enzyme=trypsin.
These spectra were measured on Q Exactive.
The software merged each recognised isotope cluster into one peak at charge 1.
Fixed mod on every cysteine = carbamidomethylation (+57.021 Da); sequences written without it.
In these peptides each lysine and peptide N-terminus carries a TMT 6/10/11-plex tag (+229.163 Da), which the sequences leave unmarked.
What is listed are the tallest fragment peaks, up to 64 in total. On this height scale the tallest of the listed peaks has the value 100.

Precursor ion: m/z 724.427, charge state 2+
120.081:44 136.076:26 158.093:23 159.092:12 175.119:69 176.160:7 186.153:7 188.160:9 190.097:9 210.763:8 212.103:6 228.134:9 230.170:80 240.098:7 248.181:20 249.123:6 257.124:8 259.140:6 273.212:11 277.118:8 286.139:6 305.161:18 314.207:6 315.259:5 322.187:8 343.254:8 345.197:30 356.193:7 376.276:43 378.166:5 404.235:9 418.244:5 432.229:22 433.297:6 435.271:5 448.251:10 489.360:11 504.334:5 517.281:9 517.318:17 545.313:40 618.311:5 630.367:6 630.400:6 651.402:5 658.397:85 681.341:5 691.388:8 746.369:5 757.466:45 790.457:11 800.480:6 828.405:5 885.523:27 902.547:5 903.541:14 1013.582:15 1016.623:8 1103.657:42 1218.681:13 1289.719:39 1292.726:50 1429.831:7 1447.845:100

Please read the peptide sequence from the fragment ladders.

The precursor at m/z 724.427, charge 2+, has a neutral mass of 1446.839 Da.

y series, reading in from the C-terminus, initial value water plus a proton (19.018):
y1 175.119: +156.101 = R
y2 322.187: +147.068 = F
y3 435.271: +113.084 = L/I
y5 691.388: +256.117 = a mass that would fit Q + Q
y6 790.457: +99.069 = V
y7 903.541: +113.084 = L/I
y8 1016.623: +113.082 = L/I
y9 1103.657: +87.034 = S
Interval from the last y ion to the full peptide (MH+): 344.19 = D with the terminal +229.16

From the N-terminus, the b series, with one proton (1.007) as its origin:
b1 345.197: +344.190 = D with the terminal +229.16
b2 432.229: +87.032 = S
b3 545.313: +113.084 = L/I
b4 658.397: +113.084 = L/I
b5 757.466: +99.069 = V
b6 885.523: +128.057 = Q
b7 1013.582: +128.059 = Q
Whole peptide (MH+, less water) minus the last b ion: 416.25 = a stretch that the mass alone does not identify

Peptide: DSLLVQQLFR | calculated mass: 1446.840 Da. The steps do not tell L from I, so the letters chosen there are not shown by the ladders.

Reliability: secure, 99%
Ion assignments: imm F at 120.08; y1-NH3 at 158.09; y1 at 175.12; int. VQ at 228.13; cleaved tag at 230.17; int. QQ at 257.12; y2-NH3 at 305.16; int. SLL at 314.21; y2 at 322.19; b1 at 345.20; int. VQQ at 356.19; a2 at 404.24; y3-NH3 at 418.24; b2 at 432.23; y3 at 435.27; int. QQLF at 517.28; a3 at 517.32; b3 at 545.31; a4 at 630.40; b4 at 658.40; y5 at 691.39; b5 at 757.47; y6 at 790.46; b6 at 885.52; y7 at 903.54; b7 at 1013.58; y8 at 1016.62; y9 at 1103.66; p at 1447.85